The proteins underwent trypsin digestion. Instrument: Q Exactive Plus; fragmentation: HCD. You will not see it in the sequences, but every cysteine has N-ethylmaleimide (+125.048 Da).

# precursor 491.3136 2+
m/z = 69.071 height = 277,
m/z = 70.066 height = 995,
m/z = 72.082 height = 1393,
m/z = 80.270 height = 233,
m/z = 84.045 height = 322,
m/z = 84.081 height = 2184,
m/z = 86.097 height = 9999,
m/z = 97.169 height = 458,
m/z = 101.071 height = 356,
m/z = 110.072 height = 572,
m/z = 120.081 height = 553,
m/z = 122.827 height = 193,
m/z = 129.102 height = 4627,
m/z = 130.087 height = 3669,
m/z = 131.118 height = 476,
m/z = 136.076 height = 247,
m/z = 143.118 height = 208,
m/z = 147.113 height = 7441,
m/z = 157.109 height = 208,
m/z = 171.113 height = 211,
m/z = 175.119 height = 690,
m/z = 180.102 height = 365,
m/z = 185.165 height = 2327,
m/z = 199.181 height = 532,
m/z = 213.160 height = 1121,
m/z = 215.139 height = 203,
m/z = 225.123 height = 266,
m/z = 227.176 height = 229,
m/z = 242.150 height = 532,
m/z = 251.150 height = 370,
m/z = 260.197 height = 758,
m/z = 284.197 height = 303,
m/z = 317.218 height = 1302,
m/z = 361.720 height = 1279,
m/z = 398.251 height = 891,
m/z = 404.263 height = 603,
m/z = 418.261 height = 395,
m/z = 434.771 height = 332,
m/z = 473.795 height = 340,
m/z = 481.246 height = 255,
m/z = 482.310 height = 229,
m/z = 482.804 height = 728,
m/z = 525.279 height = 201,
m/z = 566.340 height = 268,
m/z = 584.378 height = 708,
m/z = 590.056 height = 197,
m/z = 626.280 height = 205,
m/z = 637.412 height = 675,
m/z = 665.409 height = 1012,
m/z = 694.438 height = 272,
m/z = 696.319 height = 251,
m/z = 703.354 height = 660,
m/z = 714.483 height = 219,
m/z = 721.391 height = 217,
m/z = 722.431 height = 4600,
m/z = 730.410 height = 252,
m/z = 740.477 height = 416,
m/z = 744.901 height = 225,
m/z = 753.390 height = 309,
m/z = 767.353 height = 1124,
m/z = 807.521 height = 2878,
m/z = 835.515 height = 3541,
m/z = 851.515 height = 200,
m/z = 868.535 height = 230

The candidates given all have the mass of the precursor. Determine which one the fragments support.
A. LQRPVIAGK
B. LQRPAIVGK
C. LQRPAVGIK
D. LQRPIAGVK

Pick C, LQRPAVGIK.

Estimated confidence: 99%
Ion assignments:
147.113,y1
260.197,y2
317.218,y3
584.378,y6
740.477,y7
868.535,y8
434.771,y8^2
242.150,b2
398.251,b3
566.340,b5
665.409,b6
722.431,b7
361.720,b7^2
835.515,b8
418.261,b8^2
129.102,y1-18
130.087,y1-17
851.515,y8-17
225.123,b2-17
637.412,a6
694.438,a7
807.521,a8
482.310,precursor-18^2
482.804,precursor-17^2
143.118,int(AV-28)
171.113,int(AV)
70.066,immonium P
72.082,immonium V
84.045,immonium Q-17
84.081,immonium K-17
86.097,immonium L/I
101.071,immonium Q